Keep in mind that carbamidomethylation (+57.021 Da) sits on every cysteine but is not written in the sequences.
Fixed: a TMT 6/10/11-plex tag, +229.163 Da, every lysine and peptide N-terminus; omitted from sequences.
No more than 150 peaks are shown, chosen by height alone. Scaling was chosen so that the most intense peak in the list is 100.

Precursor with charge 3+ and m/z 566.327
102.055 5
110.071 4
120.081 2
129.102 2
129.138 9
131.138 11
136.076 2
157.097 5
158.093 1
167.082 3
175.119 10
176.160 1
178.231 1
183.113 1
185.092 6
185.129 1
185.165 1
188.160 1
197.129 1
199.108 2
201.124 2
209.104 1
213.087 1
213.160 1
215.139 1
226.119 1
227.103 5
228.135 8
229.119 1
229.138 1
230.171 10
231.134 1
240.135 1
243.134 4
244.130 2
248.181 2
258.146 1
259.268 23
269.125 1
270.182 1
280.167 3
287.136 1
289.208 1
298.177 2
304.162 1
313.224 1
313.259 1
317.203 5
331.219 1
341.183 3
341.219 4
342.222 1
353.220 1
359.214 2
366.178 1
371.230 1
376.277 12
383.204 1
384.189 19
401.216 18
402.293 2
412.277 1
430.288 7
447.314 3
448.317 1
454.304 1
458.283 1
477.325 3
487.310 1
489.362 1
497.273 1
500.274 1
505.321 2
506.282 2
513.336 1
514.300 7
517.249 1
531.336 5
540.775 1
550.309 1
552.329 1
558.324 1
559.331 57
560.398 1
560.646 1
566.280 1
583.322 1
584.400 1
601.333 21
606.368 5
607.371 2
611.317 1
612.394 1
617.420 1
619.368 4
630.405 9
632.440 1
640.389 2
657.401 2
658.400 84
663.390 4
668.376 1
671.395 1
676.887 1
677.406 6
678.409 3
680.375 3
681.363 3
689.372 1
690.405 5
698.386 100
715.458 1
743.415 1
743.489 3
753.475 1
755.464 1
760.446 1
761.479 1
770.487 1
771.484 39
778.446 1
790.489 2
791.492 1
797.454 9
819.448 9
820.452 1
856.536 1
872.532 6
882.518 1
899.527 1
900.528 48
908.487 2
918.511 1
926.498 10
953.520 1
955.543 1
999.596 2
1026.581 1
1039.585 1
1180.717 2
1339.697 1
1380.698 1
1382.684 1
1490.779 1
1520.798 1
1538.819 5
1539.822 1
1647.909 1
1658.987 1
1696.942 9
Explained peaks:
175.119 → y1
304.162 → y2
401.216 → y3
514.300 → y4
601.333 → y5
698.386 → y6
797.454 → y7
926.498 → y8
1039.585 → y9
317.203 → b1
430.288 → b2
559.331 → b3
658.400 → b4
771.484 → b5
900.528 → b6
999.596 → b7
158.093 → y1-NH3
287.136 → y2-NH3
383.204 → y3-H2O
384.189 → y3-NH3
497.273 → y4-NH3
583.322 → y5-H2O
680.375 → y6-H2O
681.363 → y6-NH3
341.183 → y6-NH3²⁺
908.487 → y8-H2O
412.277 → b2-H2O
640.389 → b4-H2O
753.475 → b5-H2O
882.518 → b6-H2O
289.208 → a1
402.293 → a2
531.336 → a3
630.405 → a4
743.489 → a5
872.532 → a6
157.097 → PS-CO internal
167.082 → PS-H2O internal
183.113 → SI-H2O internal
185.092 → PS internal
185.165 → VI-CO internal
197.129 → VP internal
199.108 → PE-CO internal
201.124 → SI internal
213.160 → VI internal
215.139 → IE-CO internal
227.103 → PE internal
229.119 → EV internal
243.134 → IE internal
280.167 → PSI-H2O internal
298.177 → PSI internal
102.055 → imm(E)
230.171 → cleaved tag
129.138 → reporter ion
131.138 → reporter ion
Best match: SIEVIEVPSIPER (99%)
Modified residues: only the fixed ones | Elemental formula: C73[13C]4H130N17[15N]O24 | Monoisotopic mass: 1695.9610 Da | Protein match: Mannose-6-phosphate isomerase ManA (manA, O31646)

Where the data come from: The sample derives from Bacillus subtilis PY79. The sample: strain: PY79; material: mature spores; extract: high pH reversed-phase peptide fraction; fraction: 3. Proteins were digested with trypsin. Measured on Orbitrap Fusion.